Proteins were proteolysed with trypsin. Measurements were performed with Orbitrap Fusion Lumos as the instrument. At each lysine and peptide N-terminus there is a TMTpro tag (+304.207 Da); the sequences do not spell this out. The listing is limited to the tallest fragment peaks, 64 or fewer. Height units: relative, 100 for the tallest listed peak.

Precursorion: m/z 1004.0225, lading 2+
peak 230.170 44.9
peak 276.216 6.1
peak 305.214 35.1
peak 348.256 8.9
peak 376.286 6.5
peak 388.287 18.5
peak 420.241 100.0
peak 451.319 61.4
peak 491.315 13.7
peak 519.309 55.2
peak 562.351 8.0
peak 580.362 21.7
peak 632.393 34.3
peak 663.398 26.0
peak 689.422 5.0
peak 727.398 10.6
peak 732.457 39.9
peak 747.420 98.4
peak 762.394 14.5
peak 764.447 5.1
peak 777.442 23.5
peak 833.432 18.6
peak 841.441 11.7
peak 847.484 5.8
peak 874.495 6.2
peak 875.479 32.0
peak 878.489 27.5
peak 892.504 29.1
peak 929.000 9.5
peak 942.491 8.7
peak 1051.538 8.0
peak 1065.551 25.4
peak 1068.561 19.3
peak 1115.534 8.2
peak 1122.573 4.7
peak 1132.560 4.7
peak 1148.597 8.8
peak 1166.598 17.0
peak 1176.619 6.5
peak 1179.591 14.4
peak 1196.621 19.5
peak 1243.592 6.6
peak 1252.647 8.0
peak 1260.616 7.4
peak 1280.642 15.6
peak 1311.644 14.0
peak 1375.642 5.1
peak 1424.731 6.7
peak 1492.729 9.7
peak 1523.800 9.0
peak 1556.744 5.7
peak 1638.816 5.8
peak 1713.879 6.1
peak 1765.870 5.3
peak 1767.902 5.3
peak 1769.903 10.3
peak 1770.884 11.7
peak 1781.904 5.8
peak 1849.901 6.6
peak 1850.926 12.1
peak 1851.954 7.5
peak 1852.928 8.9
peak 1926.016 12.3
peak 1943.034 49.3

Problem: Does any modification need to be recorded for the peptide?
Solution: Yes. Modification entry: oxidation to kynurenine on W6 and oxidation on M9.

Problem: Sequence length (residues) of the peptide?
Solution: The peptide has 11 residues.

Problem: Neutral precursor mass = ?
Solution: 2006.030 Da, which is the difference m/z − 1.00728 multiplied by 2.

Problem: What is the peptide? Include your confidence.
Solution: DVLDQW[Trp->Kynurenin]TNM[Oxidation]EK, 90%

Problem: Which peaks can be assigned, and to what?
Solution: 451.32 is y1, 580.36 is y2, 727.40 is y3, 841.44 is y4, 942.49 is y5, 1132.56 is y6, 1260.62 is y7, 1375.64 is y8, 420.24 is b1, 519.31 is b2, 632.39 is b3, 747.42 is b4, 875.48 is b5, 1065.55 is b6, 1166.60 is b7, 1280.64 is b8, 562.35 is y2-H2O, 663.40 is y3-CH4SO, 777.44 is y4-CH4SO, 878.49 is y5-CH4SO, 1068.56 is y6-CH4SO, 1115.53 is y6-NH3, 1196.62 is y7-CH4SO, 1243.59 is y7-NH3, 1311.64 is y8-CH4SO, 1424.73 is y9-CH4SO, 1523.80 is y10-CH4SO, 1148.60 is b7-H2O, 1492.73 is b10-CH4SO, 491.32 is a2, 847.48 is a5, 1252.65 is a8, 305.21 is cleaved tag

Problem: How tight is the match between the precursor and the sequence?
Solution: m/z calculated: 1004.0211. Resulting error: +1.4 ppm.

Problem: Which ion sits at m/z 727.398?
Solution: m/z 727.398 corresponds to y3, i.e. the last 3 residues (MEK), charge 1+.